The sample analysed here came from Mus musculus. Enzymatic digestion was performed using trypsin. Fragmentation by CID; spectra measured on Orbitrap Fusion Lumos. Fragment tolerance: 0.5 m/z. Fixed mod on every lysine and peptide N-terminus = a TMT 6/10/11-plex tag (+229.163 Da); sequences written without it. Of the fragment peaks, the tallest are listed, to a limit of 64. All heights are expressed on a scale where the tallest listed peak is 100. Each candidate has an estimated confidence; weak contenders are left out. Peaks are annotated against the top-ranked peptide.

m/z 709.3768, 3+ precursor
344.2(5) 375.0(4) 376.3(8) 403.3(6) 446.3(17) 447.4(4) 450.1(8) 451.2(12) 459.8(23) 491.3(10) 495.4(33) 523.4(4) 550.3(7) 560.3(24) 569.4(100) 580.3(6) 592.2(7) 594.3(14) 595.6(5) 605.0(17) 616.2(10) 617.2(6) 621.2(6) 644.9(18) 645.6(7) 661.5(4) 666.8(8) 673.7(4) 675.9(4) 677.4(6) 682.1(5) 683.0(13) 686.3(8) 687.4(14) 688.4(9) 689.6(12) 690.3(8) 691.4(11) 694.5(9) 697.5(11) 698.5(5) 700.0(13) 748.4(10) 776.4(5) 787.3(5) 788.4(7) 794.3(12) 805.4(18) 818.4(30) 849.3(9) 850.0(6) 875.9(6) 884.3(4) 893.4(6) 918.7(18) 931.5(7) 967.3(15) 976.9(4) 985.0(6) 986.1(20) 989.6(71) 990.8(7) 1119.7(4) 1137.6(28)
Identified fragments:
* 569.4 = y8^2+
* 989.6 = b8
* 495.4 = b8^2+
* 818.4 = b14^2+
* 1137.6 = y8
* 560.3 = y8-18^2+
* 918.7 = b7
* 805.4 = b6
* 605.0 = y9^2+
* 794.3 = y5
* 491.3 = y2
* 748.4 = b5
* 376.3 = y1
* 690.3 = y4-17 or y11^2+
* 666.8 = b11^2+
* 788.4 = b6-17
* 875.9 = b15^2+
* 893.4 = y6
* 776.4 = y5-18
* 661.5 = y10^2+
Candidate peptides:
#1 GNSIFGLAPM(ox)VSDTDK (99%)
Modifications: oxidation on M10; Monoisotopic mass: 2125.1131 Da; Intensity explained: 53%; Precursor neutral mass: 2125.109 Da